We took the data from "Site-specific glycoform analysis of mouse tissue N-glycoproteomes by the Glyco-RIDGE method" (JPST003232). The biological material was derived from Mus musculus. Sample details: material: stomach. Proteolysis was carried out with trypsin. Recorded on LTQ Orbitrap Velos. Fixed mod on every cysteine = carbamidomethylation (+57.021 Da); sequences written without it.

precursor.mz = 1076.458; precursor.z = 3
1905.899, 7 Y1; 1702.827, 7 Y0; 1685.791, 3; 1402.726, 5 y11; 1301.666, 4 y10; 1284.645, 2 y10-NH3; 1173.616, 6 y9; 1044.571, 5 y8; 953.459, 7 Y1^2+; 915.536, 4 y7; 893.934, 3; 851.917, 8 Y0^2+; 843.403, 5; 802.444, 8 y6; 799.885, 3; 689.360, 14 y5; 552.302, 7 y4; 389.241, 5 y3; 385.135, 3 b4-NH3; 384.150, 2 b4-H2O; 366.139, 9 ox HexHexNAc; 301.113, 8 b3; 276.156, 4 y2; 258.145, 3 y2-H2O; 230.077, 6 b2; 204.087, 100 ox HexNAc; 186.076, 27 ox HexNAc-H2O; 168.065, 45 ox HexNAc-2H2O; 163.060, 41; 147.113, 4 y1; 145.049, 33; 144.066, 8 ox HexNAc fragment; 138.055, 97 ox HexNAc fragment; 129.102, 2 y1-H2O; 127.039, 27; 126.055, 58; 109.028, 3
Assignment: DNATQEEILHYLEK plus an N-glycan near 1525 Da; its composition is open - 90%
Measured neutral mass: 3226.352 Da